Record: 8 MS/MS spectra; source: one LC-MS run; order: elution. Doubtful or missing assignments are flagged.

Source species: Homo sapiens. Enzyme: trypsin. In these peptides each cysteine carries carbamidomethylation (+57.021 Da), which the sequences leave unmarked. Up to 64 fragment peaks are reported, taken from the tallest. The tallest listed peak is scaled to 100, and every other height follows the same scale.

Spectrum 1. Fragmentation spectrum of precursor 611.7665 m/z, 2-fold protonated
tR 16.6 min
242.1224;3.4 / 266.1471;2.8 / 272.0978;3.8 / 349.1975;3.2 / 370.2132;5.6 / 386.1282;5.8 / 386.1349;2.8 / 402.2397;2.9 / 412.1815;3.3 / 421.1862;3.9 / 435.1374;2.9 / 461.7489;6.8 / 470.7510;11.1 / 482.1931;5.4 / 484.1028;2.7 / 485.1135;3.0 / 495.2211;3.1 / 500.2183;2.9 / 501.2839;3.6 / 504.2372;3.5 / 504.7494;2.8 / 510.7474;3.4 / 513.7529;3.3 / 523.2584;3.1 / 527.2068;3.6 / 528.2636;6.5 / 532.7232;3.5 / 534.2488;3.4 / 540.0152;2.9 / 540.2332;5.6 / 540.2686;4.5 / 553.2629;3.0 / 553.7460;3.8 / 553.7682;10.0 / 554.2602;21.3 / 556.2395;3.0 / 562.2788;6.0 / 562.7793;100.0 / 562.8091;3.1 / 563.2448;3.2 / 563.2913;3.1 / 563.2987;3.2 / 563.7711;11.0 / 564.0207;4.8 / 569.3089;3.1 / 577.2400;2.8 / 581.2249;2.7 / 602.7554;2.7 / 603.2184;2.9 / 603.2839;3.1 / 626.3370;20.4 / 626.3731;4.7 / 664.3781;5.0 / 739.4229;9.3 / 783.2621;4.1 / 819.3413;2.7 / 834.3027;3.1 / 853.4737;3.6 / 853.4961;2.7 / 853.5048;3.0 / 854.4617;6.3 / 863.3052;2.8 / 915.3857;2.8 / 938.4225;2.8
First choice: S[+79.9663]DSNLGGHSIR (0.98)
Assignments:
242.1224;3.4 none / 266.1471;2.8 none / 272.0978;3.8 none / 349.1975;3.2 none / 370.2132;5.6 y7^2 / 386.1282;5.8 b4-98 / 386.1349;2.8 none / 402.2397;2.9 none / 412.1815;3.3 none / 421.1862;3.9 none / 435.1374;2.9 none / 461.7489;6.8 y9-18^2 / 470.7510;11.1 y9^2 / 482.1931;5.4 none / 484.1028;2.7 b4 / 485.1135;3.0 none / 495.2211;3.1 none / 500.2183;2.9 none / 501.2839;3.6 none / 504.2372;3.5 none / 504.7494;2.8 none / 510.7474;3.4 none / 513.7529;3.3 none / 523.2584;3.1 none / 527.2068;3.6 none / 528.2636;6.5 y10^2 / 532.7232;3.5 none / 534.2488;3.4 none / 540.0152;2.9 none / 540.2332;5.6 none / 540.2686;4.5 none / 553.2629;3.0 none / 553.7460;3.8 none / 553.7682;10.0 none / 554.2602;21.3 none / 556.2395;3.0 b6-98 / 562.2788;6.0 none / 562.7793;100.0 p-98^2 / 562.8091;3.1 none / 563.2448;3.2 none / 563.2913;3.1 none / 563.2987;3.2 none / 563.7711;11.0 none / 564.0207;4.8 none / 569.3089;3.1 y5 / 577.2400;2.8 none / 581.2249;2.7 none / 602.7554;2.7 p-18^2 / 603.2184;2.9 none / 603.2839;3.1 none / 626.3370;20.4 y6 / 626.3731;4.7 none / 664.3781;5.0 none / 739.4229;9.3 y7 / 783.2621;4.1 none / 819.3413;2.7 none / 834.3027;3.1 none / 853.4737;3.6 y8 / 853.4961;2.7 none / 853.5048;3.0 none / 854.4617;6.3 none / 863.3052;2.8 none / 915.3857;2.8 none / 938.4225;2.8 none

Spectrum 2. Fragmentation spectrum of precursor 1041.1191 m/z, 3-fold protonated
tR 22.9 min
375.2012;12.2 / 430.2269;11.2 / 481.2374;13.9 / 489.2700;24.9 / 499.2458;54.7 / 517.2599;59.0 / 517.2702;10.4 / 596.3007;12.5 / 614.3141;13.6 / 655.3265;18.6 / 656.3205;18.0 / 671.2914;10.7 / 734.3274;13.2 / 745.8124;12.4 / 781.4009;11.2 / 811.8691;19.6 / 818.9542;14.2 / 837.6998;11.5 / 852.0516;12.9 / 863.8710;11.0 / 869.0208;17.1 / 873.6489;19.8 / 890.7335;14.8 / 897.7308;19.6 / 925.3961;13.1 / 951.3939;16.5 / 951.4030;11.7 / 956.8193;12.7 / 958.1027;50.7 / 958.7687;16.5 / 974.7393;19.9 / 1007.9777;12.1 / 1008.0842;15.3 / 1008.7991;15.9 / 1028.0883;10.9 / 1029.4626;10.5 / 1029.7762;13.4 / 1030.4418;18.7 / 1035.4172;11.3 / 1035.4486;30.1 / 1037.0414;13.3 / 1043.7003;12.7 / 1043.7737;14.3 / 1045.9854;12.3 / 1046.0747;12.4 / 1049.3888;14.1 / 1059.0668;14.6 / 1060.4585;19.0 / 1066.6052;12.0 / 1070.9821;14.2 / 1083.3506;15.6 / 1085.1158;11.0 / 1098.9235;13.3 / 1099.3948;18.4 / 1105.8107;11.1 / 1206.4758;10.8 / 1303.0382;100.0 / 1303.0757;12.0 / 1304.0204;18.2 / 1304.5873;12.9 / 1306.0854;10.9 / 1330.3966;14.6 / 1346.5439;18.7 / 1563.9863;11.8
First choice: SLAASSPPPCSQPSQCPEEKPQESS[+79.9663]PMK (0.45); or SLAASSPPPCSQPSQCPEEKPQES[+79.9663]SPMK (0.10)
These differ only in where the modification sits.
Assignments (first sequence):
375.2012;12.2 y3 / 430.2269;11.2 b5 / 481.2374;13.9 none / 489.2700;24.9 none / 499.2458;54.7 b6-18 / 517.2599;59.0 b6 / 517.2702;10.4 none / 596.3007;12.5 b7-18 / 614.3141;13.6 b7 / 655.3265;18.6 none / 656.3205;18.0 none / 671.2914;10.7 none / 734.3274;13.2 none / 745.8124;12.4 none / 781.4009;11.2 none / 811.8691;19.6 none / 818.9542;14.2 none / 837.6998;11.5 none / 852.0516;12.9 none / 863.8710;11.0 none / 869.0208;17.1 none / 873.6489;19.8 none / 890.7335;14.8 none / 897.7308;19.6 none / 925.3961;13.1 none / 951.3939;16.5 none / 951.4030;11.7 none / 956.8193;12.7 none / 958.1027;50.7 none / 958.7687;16.5 none / 974.7393;19.9 none / 1007.9777;12.1 none / 1008.0842;15.3 none / 1008.7991;15.9 none / 1028.0883;10.9 none / 1029.4626;10.5 none / 1029.7762;13.4 none / 1030.4418;18.7 none / 1035.4172;11.3 none / 1035.4486;30.1 p-17^3 / 1037.0414;13.3 none / 1043.7003;12.7 none / 1043.7737;14.3 none / 1045.9854;12.3 none / 1046.0747;12.4 none / 1049.3888;14.1 none / 1059.0668;14.6 none / 1060.4585;19.0 none / 1066.6052;12.0 none / 1070.9821;14.2 none / 1083.3506;15.6 none / 1085.1158;11.0 none / 1098.9235;13.3 none / 1099.3948;18.4 none / 1105.8107;11.1 none / 1206.4758;10.8 none / 1303.0382;100.0 y22^2 / 1303.0757;12.0 none / 1304.0204;18.2 none / 1304.5873;12.9 none / 1306.0854;10.9 none / 1330.3966;14.6 none / 1346.5439;18.7 y23^2 / 1563.9863;11.8 none

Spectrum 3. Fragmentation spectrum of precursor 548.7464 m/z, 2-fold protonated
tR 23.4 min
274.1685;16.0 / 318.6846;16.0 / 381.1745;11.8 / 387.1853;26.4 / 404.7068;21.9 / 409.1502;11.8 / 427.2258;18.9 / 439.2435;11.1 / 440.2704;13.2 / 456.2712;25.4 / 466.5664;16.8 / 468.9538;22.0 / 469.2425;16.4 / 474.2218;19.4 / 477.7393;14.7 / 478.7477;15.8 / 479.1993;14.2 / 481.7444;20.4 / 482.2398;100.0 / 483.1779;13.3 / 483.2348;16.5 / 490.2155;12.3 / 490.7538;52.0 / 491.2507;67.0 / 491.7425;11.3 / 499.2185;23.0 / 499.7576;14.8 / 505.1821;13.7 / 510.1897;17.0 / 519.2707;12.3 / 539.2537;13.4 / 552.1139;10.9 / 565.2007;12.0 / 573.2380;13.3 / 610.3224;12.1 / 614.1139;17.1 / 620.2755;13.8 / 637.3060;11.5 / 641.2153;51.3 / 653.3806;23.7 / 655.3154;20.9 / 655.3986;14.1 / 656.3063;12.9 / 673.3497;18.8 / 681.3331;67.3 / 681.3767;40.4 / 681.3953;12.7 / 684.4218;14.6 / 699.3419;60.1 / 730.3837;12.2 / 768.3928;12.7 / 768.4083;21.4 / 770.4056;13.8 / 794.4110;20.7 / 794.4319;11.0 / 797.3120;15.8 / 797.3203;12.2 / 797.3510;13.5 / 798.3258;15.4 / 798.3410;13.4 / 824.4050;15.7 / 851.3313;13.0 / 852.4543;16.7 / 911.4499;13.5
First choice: WIRPQTS[+79.9663]E (0.65); or WIRPQT[+79.9663]SE (0.25)
These differ only in where the modification sits.
Assignments (first sequence):
274.1685;16.0 none / 318.6846;16.0 none / 381.1745;11.8 none / 387.1853;26.4 none / 404.7068;21.9 none / 409.1502;11.8 none / 427.2258;18.9 none / 439.2435;11.1 b3-17 / 440.2704;13.2 none / 456.2712;25.4 b3 / 466.5664;16.8 none / 468.9538;22.0 none / 469.2425;16.4 none / 474.2218;19.4 none / 477.7393;14.7 none / 478.7477;15.8 none / 479.1993;14.2 none / 481.7444;20.4 none / 482.2398;100.0 none / 483.1779;13.3 none / 483.2348;16.5 none / 490.2155;12.3 none / 490.7538;52.0 none / 491.2507;67.0 none / 491.7425;11.3 none / 499.2185;23.0 none / 499.7576;14.8 p-98^2 / 505.1821;13.7 none / 510.1897;17.0 none / 519.2707;12.3 none / 539.2537;13.4 none / 552.1139;10.9 none / 565.2007;12.0 none / 573.2380;13.3 none / 610.3224;12.1 none / 614.1139;17.1 none / 620.2755;13.8 none / 637.3060;11.5 none / 641.2153;51.3 y5 / 653.3806;23.7 none / 655.3154;20.9 none / 655.3986;14.1 none / 656.3063;12.9 none / 673.3497;18.8 none / 681.3331;67.3 none / 681.3767;40.4 b5 / 681.3953;12.7 none / 684.4218;14.6 none / 699.3419;60.1 y6-98 / 730.3837;12.2 none / 768.3928;12.7 none / 768.4083;21.4 none / 770.4056;13.8 none / 794.4110;20.7 none / 794.4319;11.0 none / 797.3120;15.8 none / 797.3203;12.2 y6 / 797.3510;13.5 none / 798.3258;15.4 none / 798.3410;13.4 none / 824.4050;15.7 none / 851.3313;13.0 none / 852.4543;16.7 none / 911.4499;13.5 none

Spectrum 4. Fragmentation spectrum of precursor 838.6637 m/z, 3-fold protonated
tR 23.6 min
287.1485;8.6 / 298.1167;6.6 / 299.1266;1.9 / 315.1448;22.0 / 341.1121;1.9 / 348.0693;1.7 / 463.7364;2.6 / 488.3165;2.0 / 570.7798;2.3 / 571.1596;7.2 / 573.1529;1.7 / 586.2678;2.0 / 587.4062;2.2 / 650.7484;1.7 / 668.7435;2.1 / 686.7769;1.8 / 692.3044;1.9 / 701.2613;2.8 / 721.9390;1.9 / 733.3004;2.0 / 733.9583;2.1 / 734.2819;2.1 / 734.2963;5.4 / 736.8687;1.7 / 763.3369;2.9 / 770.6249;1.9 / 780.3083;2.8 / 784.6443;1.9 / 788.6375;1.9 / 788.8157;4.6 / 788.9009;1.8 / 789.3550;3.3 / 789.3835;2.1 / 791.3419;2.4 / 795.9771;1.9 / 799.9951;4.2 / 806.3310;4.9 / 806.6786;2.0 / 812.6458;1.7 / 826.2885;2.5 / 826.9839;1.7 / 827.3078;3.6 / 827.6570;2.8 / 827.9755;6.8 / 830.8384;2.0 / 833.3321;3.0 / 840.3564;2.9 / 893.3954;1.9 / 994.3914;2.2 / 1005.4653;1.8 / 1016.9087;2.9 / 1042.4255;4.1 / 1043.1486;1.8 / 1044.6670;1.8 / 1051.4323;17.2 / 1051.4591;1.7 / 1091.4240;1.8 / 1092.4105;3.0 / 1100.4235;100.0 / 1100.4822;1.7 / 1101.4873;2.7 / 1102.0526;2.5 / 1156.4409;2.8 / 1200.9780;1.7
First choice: WQPDTEEEY[+79.9663]EDSS[+79.9663]GNVVNKK (0.20); or WQPDTEEEY[+79.9663]EDS[+79.9663]SGNVVNKK (0.20); or WQPDTEEEYEDS[+79.9663]S[+79.9663]GNVVNKK (0.05); or WQPDT[+79.9663]EEEY[+79.9663]EDSSGNVVNKK (0.05)
These differ only in where the modification sits.
Assignments (first sequence):
287.1485;8.6 a2 / 298.1167;6.6 b2-17 / 299.1266;1.9 none / 315.1448;22.0 b2 / 341.1121;1.9 none / 348.0693;1.7 none / 463.7364;2.6 none / 488.3165;2.0 y4 / 570.7798;2.3 none / 571.1596;7.2 none / 573.1529;1.7 none / 586.2678;2.0 none / 587.4062;2.2 none / 650.7484;1.7 none / 668.7435;2.1 none / 686.7769;1.8 none / 692.3044;1.9 none / 701.2613;2.8 internal PDTEEE / 721.9390;1.9 none / 733.3004;2.0 none / 733.9583;2.1 none / 734.2819;2.1 none / 734.2963;5.4 none / 736.8687;1.7 none / 763.3369;2.9 none / 770.6249;1.9 none / 780.3083;2.8 none / 784.6443;1.9 none / 788.6375;1.9 none / 788.8157;4.6 none / 788.9009;1.8 none / 789.3550;3.3 none / 789.3835;2.1 none / 791.3419;2.4 none / 795.9771;1.9 none / 799.9951;4.2 none / 806.3310;4.9 none / 806.6786;2.0 none / 812.6458;1.7 none / 826.2885;2.5 none / 826.9839;1.7 none / 827.3078;3.6 none / 827.6570;2.8 none / 827.9755;6.8 none / 830.8384;2.0 none / 833.3321;3.0 none / 840.3564;2.9 none / 893.3954;1.9 none / 994.3914;2.2 y16^2 / 1005.4653;1.8 none / 1016.9087;2.9 none / 1042.4255;4.1 none / 1043.1486;1.8 none / 1044.6670;1.8 none / 1051.4323;17.2 y18-98^2 / 1051.4591;1.7 none / 1091.4240;1.8 y18-18^2 / 1092.4105;3.0 none / 1100.4235;100.0 y18^2 / 1100.4822;1.7 none / 1101.4873;2.7 none / 1102.0526;2.5 none / 1156.4409;2.8 none / 1200.9780;1.7 none

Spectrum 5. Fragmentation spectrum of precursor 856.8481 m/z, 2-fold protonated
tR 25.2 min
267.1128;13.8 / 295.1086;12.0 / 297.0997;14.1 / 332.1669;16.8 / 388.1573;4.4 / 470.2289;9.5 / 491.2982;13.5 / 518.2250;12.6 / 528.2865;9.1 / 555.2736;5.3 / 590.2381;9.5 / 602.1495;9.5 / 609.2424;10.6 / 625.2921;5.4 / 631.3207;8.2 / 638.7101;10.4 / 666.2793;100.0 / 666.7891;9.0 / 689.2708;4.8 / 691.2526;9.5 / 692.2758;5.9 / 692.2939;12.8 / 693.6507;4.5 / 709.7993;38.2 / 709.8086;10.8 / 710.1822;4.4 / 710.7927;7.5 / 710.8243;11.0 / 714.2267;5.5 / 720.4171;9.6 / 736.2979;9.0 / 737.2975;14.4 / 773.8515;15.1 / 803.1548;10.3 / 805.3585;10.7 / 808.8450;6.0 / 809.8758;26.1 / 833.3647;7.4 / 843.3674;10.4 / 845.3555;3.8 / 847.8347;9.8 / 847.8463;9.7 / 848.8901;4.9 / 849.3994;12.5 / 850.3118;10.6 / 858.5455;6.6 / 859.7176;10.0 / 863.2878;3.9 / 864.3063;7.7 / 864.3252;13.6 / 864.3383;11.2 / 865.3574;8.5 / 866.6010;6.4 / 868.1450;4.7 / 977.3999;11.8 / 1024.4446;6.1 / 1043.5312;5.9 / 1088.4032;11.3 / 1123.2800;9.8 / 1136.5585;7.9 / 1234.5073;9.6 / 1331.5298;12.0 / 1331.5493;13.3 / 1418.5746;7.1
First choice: YMSPEQISSQDY[+79.9663]GK (0.85)
Assignments:
267.1128;13.8 a2 / 295.1086;12.0 b2 / 297.0997;14.1 none / 332.1669;16.8 none / 388.1573;4.4 none / 470.2289;9.5 none / 491.2982;13.5 none / 518.2250;12.6 none / 528.2865;9.1 none / 555.2736;5.3 internal PEQIS / 590.2381;9.5 b5-18 / 602.1495;9.5 none / 609.2424;10.6 y10-17^2 / 625.2921;5.4 none / 631.3207;8.2 none / 638.7101;10.4 none / 666.2793;100.0 y11^2 / 666.7891;9.0 none / 689.2708;4.8 none / 691.2526;9.5 none / 692.2758;5.9 none / 692.2939;12.8 none / 693.6507;4.5 none / 709.7993;38.2 y12^2 / 709.8086;10.8 none / 710.1822;4.4 none / 710.7927;7.5 none / 710.8243;11.0 none / 714.2267;5.5 none / 720.4171;9.6 none / 736.2979;9.0 b6 / 737.2975;14.4 none / 773.8515;15.1 none / 803.1548;10.3 none / 805.3585;10.7 none / 808.8450;6.0 none / 809.8758;26.1 none / 833.3647;7.4 none / 843.3674;10.4 none / 845.3555;3.8 none / 847.8347;9.8 none / 847.8463;9.7 p-18^2 / 848.8901;4.9 none / 849.3994;12.5 none / 850.3118;10.6 none / 858.5455;6.6 none / 859.7176;10.0 none / 863.2878;3.9 none / 864.3063;7.7 y7 / 864.3252;13.6 none / 864.3383;11.2 none / 865.3574;8.5 none / 866.6010;6.4 none / 868.1450;4.7 none / 977.3999;11.8 y8 / 1024.4446;6.1 none / 1043.5312;5.9 none / 1088.4032;11.3 none / 1123.2800;9.8 none / 1136.5585;7.9 none / 1234.5073;9.6 y10 / 1331.5298;12.0 none / 1331.5493;13.3 y11 / 1418.5746;7.1 y12

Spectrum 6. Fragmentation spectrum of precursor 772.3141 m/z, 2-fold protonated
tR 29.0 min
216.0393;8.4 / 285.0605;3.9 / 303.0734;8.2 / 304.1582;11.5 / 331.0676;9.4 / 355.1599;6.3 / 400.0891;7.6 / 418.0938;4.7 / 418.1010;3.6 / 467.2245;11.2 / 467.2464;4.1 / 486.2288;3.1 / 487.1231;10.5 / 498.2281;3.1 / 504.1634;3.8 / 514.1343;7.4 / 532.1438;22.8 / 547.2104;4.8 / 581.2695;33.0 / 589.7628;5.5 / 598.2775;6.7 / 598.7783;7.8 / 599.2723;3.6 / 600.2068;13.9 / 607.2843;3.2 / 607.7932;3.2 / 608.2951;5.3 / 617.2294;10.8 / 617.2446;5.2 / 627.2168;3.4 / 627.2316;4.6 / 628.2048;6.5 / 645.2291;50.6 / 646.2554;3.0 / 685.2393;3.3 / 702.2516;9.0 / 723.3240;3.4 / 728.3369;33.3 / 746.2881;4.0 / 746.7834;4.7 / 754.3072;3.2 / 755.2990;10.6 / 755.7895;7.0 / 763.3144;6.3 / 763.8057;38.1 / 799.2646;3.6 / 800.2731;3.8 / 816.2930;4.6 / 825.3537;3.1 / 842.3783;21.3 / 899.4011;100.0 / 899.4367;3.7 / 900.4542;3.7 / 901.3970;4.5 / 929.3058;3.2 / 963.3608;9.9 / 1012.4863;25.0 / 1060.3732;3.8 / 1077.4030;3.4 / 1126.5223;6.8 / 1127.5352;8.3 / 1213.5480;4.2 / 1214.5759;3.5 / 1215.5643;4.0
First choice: Y[+79.9663]SSNLGNFNYER (0.99)
Assignments:
216.0393;8.4 a1 / 285.0605;3.9 none / 303.0734;8.2 a2 / 304.1582;11.5 y2 / 331.0676;9.4 b2 / 355.1599;6.3 none / 400.0891;7.6 b3-18 / 418.0938;4.7 none / 418.1010;3.6 b3 / 467.2245;11.2 y3 / 467.2464;4.1 none / 486.2288;3.1 none / 487.1231;10.5 none / 498.2281;3.1 y8-17^2 / 504.1634;3.8 none / 514.1343;7.4 b4-18 / 532.1438;22.8 b4 / 547.2104;4.8 none / 581.2695;33.0 y4 / 589.7628;5.5 none / 598.2775;6.7 y10-18^2 / 598.7783;7.8 y10-18^2+i / 599.2723;3.6 none / 600.2068;13.9 none / 607.2843;3.2 y10^2 / 607.7932;3.2 none / 608.2951;5.3 none / 617.2294;10.8 a5 / 617.2446;5.2 none / 627.2168;3.4 b5-18 / 627.2316;4.6 none / 628.2048;6.5 b5-17 / 645.2291;50.6 b5 / 646.2554;3.0 none / 685.2393;3.3 none / 702.2516;9.0 b6 / 723.3240;3.4 p-98^2 / 728.3369;33.3 y5 / 746.2881;4.0 none / 746.7834;4.7 none / 754.3072;3.2 none / 755.2990;10.6 none / 755.7895;7.0 none / 763.3144;6.3 p-18^2 / 763.8057;38.1 p-17^2 / 799.2646;3.6 b7-17 / 800.2731;3.8 none / 816.2930;4.6 b7 / 825.3537;3.1 y6-17 / 842.3783;21.3 y6 / 899.4011;100.0 y7 / 899.4367;3.7 none / 900.4542;3.7 none / 901.3970;4.5 none / 929.3058;3.2 none / 963.3608;9.9 b8 / 1012.4863;25.0 y8 / 1060.3732;3.8 b9-17 / 1077.4030;3.4 b9 / 1126.5223;6.8 y9 / 1127.5352;8.3 y9+i / 1213.5480;4.2 none / 1214.5759;3.5 none / 1215.5643;4.0 none

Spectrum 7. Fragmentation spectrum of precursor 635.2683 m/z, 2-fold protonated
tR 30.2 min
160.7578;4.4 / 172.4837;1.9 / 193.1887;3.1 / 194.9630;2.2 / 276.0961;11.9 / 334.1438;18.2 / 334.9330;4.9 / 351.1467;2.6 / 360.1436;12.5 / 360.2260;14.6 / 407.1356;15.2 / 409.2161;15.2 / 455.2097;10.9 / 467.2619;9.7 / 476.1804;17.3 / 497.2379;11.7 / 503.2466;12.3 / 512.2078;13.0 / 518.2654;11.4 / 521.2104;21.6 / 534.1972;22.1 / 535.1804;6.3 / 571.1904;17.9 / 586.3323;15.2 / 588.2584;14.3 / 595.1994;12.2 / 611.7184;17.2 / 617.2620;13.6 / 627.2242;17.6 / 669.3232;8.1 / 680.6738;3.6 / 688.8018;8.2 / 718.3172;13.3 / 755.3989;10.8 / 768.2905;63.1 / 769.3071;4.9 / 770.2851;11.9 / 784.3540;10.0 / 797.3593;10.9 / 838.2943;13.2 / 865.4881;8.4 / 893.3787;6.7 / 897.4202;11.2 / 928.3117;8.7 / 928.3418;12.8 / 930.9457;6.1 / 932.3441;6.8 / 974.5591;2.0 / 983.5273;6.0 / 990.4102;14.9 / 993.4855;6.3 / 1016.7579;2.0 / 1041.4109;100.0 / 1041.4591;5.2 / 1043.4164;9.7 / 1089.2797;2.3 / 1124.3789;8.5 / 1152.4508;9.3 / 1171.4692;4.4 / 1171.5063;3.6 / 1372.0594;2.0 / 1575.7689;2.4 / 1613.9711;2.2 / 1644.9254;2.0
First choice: VELCSFSGY[+79.9663]K (0.85)
Assignments:
160.7578;4.4 none / 172.4837;1.9 none / 193.1887;3.1 none / 194.9630;2.2 none / 276.0961;11.9 none / 334.1438;18.2 none / 334.9330;4.9 none / 351.1467;2.6 none / 360.1436;12.5 none / 360.2260;14.6 none / 407.1356;15.2 none / 409.2161;15.2 none / 455.2097;10.9 none / 467.2619;9.7 none / 476.1804;17.3 none / 497.2379;11.7 none / 503.2466;12.3 none / 512.2078;13.0 y8-18^2 / 518.2654;11.4 none / 521.2104;21.6 y8^2 / 534.1972;22.1 y4 / 535.1804;6.3 none / 571.1904;17.9 none / 586.3323;15.2 none / 588.2584;14.3 none / 595.1994;12.2 none / 611.7184;17.2 none / 617.2620;13.6 none / 627.2242;17.6 none / 669.3232;8.1 none / 680.6738;3.6 none / 688.8018;8.2 none / 718.3172;13.3 b6-18 / 755.3989;10.8 none / 768.2905;63.1 y6 / 769.3071;4.9 none / 770.2851;11.9 none / 784.3540;10.0 none / 797.3593;10.9 none / 838.2943;13.2 none / 865.4881;8.4 none / 893.3787;6.7 none / 897.4202;11.2 none / 928.3117;8.7 none / 928.3418;12.8 y7 / 930.9457;6.1 none / 932.3441;6.8 none / 974.5591;2.0 none / 983.5273;6.0 none / 990.4102;14.9 none / 993.4855;6.3 none / 1016.7579;2.0 none / 1041.4109;100.0 y8 / 1041.4591;5.2 none / 1043.4164;9.7 none / 1089.2797;2.3 none / 1124.3789;8.5 none / 1152.4508;9.3 y9-18 / 1171.4692;4.4 none / 1171.5063;3.6 none / 1372.0594;2.0 none / 1575.7689;2.4 none / 1613.9711;2.2 none / 1644.9254;2.0 none

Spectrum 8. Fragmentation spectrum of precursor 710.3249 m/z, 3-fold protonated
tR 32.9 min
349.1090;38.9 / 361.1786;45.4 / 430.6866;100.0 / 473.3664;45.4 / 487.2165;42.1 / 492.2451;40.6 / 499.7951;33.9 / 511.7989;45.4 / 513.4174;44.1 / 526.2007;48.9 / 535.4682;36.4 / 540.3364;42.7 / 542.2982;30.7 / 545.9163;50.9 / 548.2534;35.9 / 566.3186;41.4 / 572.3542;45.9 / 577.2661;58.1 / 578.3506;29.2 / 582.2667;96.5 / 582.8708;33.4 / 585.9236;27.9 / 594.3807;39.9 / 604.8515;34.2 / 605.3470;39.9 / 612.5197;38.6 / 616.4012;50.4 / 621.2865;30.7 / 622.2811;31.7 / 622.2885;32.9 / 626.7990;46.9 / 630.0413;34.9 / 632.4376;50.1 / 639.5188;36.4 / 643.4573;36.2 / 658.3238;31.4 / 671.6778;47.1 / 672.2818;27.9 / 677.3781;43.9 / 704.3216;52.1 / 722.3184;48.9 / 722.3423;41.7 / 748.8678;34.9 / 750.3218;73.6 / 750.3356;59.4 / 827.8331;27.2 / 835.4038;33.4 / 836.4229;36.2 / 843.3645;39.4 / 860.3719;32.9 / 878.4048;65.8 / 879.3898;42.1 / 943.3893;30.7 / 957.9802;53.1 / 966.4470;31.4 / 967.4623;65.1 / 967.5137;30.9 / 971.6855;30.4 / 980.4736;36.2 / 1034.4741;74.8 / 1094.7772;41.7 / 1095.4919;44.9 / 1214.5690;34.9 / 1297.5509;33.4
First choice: RTST[+79.9663]PVIMEGVQEETDTR (0.50); or RTS[+79.9663]TPVIMEGVQEETDTR (0.30); or RT[+79.9663]STPVIMEGVQEETDTR (0.15)
These differ only in where the modification sits.
Assignments (first sequence):
349.1090;38.9 none / 361.1786;45.4 none / 430.6866;100.0 y7-18^2 / 473.3664;45.4 none / 487.2165;42.1 none / 492.2451;40.6 y4 / 499.7951;33.9 none / 511.7989;45.4 none / 513.4174;44.1 none / 526.2007;48.9 b4 / 535.4682;36.4 none / 540.3364;42.7 none / 542.2982;30.7 none / 545.9163;50.9 none / 548.2534;35.9 b9^2 / 566.3186;41.4 none / 572.3542;45.9 none / 577.2661;58.1 none / 578.3506;29.2 none / 582.2667;96.5 y10^2 / 582.8708;33.4 none / 585.9236;27.9 none / 594.3807;39.9 none / 604.8515;34.2 none / 605.3470;39.9 none / 612.5197;38.6 none / 616.4012;50.4 none / 621.2865;30.7 y5 / 622.2811;31.7 none / 622.2885;32.9 none / 626.7990;46.9 none / 630.0413;34.9 none / 632.4376;50.1 none / 639.5188;36.4 none / 643.4573;36.2 none / 658.3238;31.4 none / 671.6778;47.1 none / 672.2818;27.9 none / 677.3781;43.9 none / 704.3216;52.1 y12^2 / 722.3184;48.9 b6 / 722.3423;41.7 none / 748.8678;34.9 none / 750.3218;73.6 y6 / 750.3356;59.4 none / 827.8331;27.2 none / 835.4038;33.4 b7 / 836.4229;36.2 none / 843.3645;39.4 none / 860.3719;32.9 y7-18 / 878.4048;65.8 b16-98^2 / 879.3898;42.1 none / 943.3893;30.7 none / 957.9802;53.1 none / 966.4470;31.4 b8 / 967.4623;65.1 none / 967.5137;30.9 none / 971.6855;30.4 none / 980.4736;36.2 none / 1034.4741;74.8 y9 / 1094.7772;41.7 none / 1095.4919;44.9 b9 / 1214.5690;34.9 none / 1297.5509;33.4 none